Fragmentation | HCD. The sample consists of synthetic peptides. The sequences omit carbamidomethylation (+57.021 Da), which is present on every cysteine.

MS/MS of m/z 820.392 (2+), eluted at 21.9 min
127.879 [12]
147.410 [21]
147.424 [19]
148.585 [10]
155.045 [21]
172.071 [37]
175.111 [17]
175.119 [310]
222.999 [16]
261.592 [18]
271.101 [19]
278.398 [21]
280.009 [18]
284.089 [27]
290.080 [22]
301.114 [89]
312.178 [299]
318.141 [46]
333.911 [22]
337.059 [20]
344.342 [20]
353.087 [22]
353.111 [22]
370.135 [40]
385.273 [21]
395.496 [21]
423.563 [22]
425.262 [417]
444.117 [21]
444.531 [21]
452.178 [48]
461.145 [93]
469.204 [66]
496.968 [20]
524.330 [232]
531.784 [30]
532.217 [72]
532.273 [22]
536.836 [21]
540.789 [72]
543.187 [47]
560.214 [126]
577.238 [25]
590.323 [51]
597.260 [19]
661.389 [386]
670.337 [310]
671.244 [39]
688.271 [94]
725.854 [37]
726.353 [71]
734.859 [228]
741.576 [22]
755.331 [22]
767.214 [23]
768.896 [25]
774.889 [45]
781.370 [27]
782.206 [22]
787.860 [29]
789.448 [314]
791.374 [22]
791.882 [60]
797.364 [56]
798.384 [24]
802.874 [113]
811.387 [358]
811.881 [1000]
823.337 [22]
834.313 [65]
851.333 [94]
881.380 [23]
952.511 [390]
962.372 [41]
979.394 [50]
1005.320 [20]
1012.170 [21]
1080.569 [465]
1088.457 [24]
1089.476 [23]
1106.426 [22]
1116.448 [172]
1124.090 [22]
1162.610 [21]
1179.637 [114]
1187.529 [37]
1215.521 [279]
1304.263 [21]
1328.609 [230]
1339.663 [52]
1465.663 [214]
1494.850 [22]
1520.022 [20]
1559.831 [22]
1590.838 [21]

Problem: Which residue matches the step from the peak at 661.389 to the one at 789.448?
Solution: The spacing comes out at 128.059. That corresponds to glutamine (Q), residue mass 128.059.

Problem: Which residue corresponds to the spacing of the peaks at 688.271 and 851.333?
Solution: Gap: 163.062 | Match: tyrosine (Y) | Residue mass: 163.063

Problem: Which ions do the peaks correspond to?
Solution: 175.119 (y1), 312.178 (y2), 425.262 (y3), 524.330 (y4), 661.389 (y5), 789.448 (y6), 952.511 (y7), 1080.569 (y8), 540.789 (y8^2), 1179.637 (y9), 590.323 (y9^2), 1339.663 (y10), 670.337 (y10^2), 734.859 (y11^2), 791.882 (y12^2), 172.071 (b2), 301.114 (b3), 461.145 (b4), 560.214 (b5), 688.271 (b6), 851.333 (b7), 979.394 (b8), 1116.448 (b9), 1215.521 (b10), 1328.609 (b11), 1465.663 (b12), 532.273 (y8-NH3^2), 1162.610 (y9-NH3), 725.854 (y11-H2O^2), 726.353 (y11-NH3^2), 155.045 (b2-NH3), 284.089 (b3-NH3), 444.117 (b4-NH3), 543.187 (b5-NH3), 671.244 (b6-NH3), 834.313 (b7-NH3), 962.372 (b8-NH3), 532.217 (a5), 823.337 (a7), 1088.457 (a9), 1187.529 (a10), 811.387 (p-H2O^2), 811.881 (p-NH3^2), 290.080 (internal-EC)

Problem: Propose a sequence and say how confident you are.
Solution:
* GNECVQYQHVLHR	0.99

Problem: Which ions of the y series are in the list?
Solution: y1, y2, y3, y4, y5, y6, y7, y8, y9, y10, y11 and y12.

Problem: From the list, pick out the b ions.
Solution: b2, b3, b4, b5, b6, b7, b8, b9, b10, b11 and b12.

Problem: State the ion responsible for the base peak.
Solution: The identity of the m/z 811.881 peak is p-NH3^2: the whole peptide after loss of ammonia.